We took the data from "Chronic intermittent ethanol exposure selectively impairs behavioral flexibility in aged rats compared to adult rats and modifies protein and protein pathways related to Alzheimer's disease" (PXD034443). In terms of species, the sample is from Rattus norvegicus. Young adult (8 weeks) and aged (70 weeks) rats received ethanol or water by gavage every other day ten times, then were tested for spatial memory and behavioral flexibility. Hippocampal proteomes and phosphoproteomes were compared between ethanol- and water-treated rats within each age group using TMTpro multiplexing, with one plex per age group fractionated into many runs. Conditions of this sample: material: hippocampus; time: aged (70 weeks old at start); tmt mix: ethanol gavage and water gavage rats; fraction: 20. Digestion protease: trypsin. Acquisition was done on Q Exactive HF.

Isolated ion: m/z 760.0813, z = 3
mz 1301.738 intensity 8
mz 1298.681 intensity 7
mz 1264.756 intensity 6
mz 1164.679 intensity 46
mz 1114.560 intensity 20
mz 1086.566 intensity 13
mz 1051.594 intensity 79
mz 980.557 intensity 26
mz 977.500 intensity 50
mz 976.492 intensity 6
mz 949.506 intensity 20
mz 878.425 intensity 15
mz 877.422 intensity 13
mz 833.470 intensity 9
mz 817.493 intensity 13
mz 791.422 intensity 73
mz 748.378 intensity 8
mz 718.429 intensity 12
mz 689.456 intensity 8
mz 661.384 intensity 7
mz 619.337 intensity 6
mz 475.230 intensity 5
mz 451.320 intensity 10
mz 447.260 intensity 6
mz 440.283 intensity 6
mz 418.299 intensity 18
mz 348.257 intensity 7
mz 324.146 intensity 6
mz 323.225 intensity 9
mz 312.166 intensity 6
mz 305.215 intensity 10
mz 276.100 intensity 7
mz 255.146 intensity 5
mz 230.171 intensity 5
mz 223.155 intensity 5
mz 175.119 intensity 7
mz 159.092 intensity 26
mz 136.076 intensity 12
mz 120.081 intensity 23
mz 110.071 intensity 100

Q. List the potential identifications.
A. [TMTpro]-LSGGGDWHIAYVLLYGPR, secure

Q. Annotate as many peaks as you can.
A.
110.071: imm. H
136.076: imm. Y
159.092: imm. W
175.119: y1
255.146: y2-NH3
305.215: cleaved tag
312.166: y3-NH3
324.146: int WH
418.299: b1
447.260: int IAYV
475.230: y4-NH3
718.429: y6
791.422: b6
817.493: y7
949.506: a7
977.500: b7
980.557: y8
1051.594: y9
1086.566: a8
1114.560: b8
1164.679: y10
1298.681: b10
1301.738: y11

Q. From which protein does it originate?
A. Ubiquitin carboxyl-terminal hydrolase (Usp14, Q5U2N2), residues 465 to 482.